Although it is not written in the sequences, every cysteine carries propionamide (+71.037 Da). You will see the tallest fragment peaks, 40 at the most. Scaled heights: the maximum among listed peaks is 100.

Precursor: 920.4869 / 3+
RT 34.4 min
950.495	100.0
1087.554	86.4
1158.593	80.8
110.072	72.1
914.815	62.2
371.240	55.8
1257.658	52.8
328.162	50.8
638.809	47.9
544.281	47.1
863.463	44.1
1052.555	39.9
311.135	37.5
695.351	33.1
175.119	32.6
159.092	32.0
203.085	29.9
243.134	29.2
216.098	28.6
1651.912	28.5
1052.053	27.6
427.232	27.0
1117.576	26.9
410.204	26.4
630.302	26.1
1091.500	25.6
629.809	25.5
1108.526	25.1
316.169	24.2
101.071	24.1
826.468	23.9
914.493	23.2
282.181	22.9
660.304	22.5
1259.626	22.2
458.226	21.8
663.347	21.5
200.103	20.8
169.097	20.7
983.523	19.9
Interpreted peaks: y1 +R (175.12), y3 +PV (371.24), y5 +YE (663.35), y7 +TV (863.46), y8 +S (950.50), y9 +H (1087.55), y9^2 (544.28), y10 +A (1158.59), y11 +V (1257.66), y15 (1651.91), y15^2 (826.47), y18^2 +DQA (983.52), y19^2 +H (1052.05), y20^2 +M (1117.58), b2 +QA (200.10), b3 +Q (328.16), b4 +V (427.23), b10 (1108.53), b12^2 +PA (638.81), b13^2 +L (695.35), b3-NH3 (311.14), b4-NH3 (410.20), b10-NH3 (1091.50), b12-H2O^2 (629.81), b12-NH3^2 (630.30), a1 (101.07), p-NH3^3 (914.82), AP internal (169.10), PAL internal (282.18), Imm-H (110.07), y19^2 M+1 (1052.56)
Possible identities:
1) QAQVVMHDQAPALIVAHSTVYEPVR (prob. 99%)
Modified residues: none
Error: +5.9 ppm
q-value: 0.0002
Neutral mass: 2758.439 Da
Residues whose order the peaks leave open: Q1-A2, D8-A10, P11-A12, T19-V20, Y21-E22, P23-V24

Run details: Proteins were proteolysed with trypsin. Mass spectrometer used: Q Exactive.